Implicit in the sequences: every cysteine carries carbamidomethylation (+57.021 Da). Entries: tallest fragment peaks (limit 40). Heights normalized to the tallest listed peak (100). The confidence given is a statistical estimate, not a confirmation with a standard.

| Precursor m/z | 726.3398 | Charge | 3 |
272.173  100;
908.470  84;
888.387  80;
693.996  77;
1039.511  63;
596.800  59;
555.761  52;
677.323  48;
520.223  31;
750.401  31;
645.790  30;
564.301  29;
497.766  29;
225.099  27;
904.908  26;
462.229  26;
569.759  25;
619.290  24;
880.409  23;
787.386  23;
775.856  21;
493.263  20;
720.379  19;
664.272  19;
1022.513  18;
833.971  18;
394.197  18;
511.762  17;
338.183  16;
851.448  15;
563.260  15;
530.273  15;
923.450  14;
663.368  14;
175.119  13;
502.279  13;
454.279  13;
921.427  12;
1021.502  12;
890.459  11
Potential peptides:
#1 SHLVHGSS[+79.9663]PGVMGTSVATSASK | 85%
#2 SHLVHGS[+79.9663]SPGVMGTSVATSASK | 15%
Elemental formula: C87H146N27O34PS | Calculated mass: 2175.9984 Da | Error: -0.4 ppm | Bonds covered: 10 of 21 | Measured neutral mass: 2175.998 Da
Marked peaks for the first candidate:
b2	225.099
b3	338.183
b8-H3PO4 2+	394.197
y5	493.263
b10 2+	520.223
y6	564.301
b11 2+	569.759
y7	663.368
y8	750.401
b8-H3PO4	787.386
y9	851.448
y10-H2O	890.459
y10	908.470
b20-H3PO4 2+	923.450
y11-H2O	1021.502
y11	1039.511

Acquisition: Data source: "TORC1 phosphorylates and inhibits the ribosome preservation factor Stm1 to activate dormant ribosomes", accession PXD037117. Organisms in this study: Saccharomyces cerevisiae and Homo sapiens. Recorded for this sample: extract: phosphopeptides (Fe(III)-IMAC enrichment). Instrument: Orbitrap Fusion Lumos.